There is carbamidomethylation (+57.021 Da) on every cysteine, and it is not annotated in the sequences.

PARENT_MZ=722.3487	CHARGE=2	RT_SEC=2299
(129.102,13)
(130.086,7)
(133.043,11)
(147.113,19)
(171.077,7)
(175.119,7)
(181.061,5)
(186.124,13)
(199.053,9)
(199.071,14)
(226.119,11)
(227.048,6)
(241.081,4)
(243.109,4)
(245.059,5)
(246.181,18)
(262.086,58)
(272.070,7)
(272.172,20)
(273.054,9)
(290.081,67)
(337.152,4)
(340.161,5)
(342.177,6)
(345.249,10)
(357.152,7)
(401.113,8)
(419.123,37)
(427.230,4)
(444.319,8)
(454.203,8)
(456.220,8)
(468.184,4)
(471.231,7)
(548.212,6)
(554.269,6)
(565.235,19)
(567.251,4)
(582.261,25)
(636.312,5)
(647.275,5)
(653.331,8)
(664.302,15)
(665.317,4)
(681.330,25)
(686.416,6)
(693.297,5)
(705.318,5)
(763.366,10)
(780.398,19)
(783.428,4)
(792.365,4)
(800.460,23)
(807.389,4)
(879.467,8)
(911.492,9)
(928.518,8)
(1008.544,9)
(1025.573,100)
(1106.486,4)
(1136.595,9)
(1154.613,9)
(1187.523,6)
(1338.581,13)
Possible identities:
1. CEEPQNNQVVVK (very strong)
Mods: only the fixed ones | Explained intensity: 67% | Cleavages seen: 9 of 11 | Observed mass: 1442.683 Da
Fragment ions: {"129.102": "y1-H2O", "130.086": "y1-NH3", "133.043": "a1", "147.113": "y1", "226.119": "int. PQ", "243.109": "int. QN", "246.181": "y2", "262.086": "a2", "272.070": "b2-H2O", "290.081": "b2", "340.161": "int. PQN", "342.177": "int. NQV", "345.249": "y3", "357.152": "int. QNN", "401.113": "b3-H2O", "419.123": "b3", "444.319": "y4", "454.203": "int. PQNN", "456.220": "int. NNQV", "582.261": "int. PQNNQ", "681.330": "int. PQNNQV", "686.416": "y6", "783.428": "y7-NH3", "800.460": "y7", "911.492": "y8-NH3", "928.518": "y8", "1008.544": "y9-NH3", "1025.573": "y9", "1136.595": "y10-H2O", "1154.613": "y10"}

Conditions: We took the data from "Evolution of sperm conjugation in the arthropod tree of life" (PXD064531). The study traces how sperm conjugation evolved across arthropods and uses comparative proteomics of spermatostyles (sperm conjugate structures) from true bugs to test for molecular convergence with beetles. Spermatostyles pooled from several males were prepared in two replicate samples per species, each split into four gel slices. Recorded for this sample: organism: Cuerna striata; material: spermatostyles (pooled from several males); extract: SDS-PAGE gel slice, in-gel tryptic digest; fraction: gel slice 4. Digest: trypsin. Data were collected on Orbitrap Fusion Lumos.